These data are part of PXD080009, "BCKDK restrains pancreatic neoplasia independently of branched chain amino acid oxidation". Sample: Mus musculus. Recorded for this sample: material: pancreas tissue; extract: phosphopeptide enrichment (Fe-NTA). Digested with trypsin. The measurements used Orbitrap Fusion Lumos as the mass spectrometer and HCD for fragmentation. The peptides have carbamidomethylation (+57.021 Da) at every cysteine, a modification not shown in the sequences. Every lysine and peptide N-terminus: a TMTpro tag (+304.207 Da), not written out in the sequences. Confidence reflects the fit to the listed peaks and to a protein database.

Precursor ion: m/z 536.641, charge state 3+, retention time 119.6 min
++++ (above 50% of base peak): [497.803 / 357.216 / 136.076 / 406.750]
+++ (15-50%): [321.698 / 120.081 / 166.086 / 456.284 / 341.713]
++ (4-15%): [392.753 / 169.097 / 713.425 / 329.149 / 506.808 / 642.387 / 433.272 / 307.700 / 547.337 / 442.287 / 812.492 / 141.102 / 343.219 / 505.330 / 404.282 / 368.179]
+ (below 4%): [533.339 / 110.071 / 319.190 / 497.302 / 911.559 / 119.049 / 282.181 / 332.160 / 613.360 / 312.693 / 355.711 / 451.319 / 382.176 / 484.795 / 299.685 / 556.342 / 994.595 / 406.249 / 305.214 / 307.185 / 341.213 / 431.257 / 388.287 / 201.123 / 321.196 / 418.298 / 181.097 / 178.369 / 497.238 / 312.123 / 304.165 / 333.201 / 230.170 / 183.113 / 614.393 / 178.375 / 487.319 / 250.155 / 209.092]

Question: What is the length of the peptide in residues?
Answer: Peptide length = 12 residues.

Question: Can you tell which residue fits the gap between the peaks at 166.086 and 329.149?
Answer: A residue mass of 163.063, that of tyrosine (Y), matches the observed gap of 163.063.

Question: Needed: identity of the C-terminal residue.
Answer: F, that is, phenylalanine.

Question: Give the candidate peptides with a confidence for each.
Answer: VTHAVVTVPAYF
Match probability: 0.99
Also possible: none found

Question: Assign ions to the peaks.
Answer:
ion	m/z
b7-H2O²⁺	497.803
b4²⁺	357.216
immonium Y	136.076
b5²⁺	406.750
b3²⁺	321.698
immonium F	120.081
y1	166.086
b6²⁺	456.284
int. PA	169.097
b4	713.425
y2	329.149
b7²⁺	506.808
b3	642.387
b8-H2O²⁺	547.337
b5	812.492
int. PA-CO	141.102
b2	505.330
b1	404.282
immonium H	110.071
b6	911.559
int. PAY	332.160
b3-H2O²⁺	312.693
y3-H2O	382.176
b8²⁺	556.342
b7-H2O	994.595
whole tag	305.214
int. VT	201.123
y4	497.238
int. VT-H2O	183.113
a3	614.393
b2-H2O	487.319

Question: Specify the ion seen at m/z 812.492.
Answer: Assignment for m/z 812.492: b5, i.e. the first 5 residues (VTHAV), charge 1+.